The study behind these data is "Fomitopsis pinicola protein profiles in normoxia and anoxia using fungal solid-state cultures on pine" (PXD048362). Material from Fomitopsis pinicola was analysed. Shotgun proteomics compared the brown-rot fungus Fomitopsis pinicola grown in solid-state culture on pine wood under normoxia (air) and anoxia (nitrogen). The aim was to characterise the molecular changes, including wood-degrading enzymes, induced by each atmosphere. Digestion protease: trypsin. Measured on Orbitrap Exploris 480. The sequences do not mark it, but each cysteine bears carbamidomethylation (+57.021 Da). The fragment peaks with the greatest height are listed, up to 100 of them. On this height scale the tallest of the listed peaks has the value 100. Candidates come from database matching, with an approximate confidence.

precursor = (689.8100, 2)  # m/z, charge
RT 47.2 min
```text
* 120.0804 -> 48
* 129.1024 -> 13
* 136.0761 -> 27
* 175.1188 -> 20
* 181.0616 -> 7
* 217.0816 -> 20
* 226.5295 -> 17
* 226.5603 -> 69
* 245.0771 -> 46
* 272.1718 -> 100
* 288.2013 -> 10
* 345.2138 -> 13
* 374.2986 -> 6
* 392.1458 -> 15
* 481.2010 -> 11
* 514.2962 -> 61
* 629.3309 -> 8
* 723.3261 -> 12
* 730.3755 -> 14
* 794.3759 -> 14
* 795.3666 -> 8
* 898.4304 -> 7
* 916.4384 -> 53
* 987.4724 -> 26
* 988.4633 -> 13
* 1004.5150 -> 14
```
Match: DEFAGETDPELR
How sure: high
Modifications: none; Calculated monoisotopic mass: 1377.6048 Da; Backbone bonds with an ion: 8 of 11; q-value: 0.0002; Residues the ladder does not order: D1-E2, G5-E6, P9-E10
Peak identities: Imm-F 120.08, y(1) 175.12, a(2) 217.08, b(2) 245.08, y(2) 288.20, b(3) 392.15, y(4) 514.30, y(5) 629.33, y(6) 730.38, y(8)-H2O 898.43, y(8) 916.44, y(9) 987.47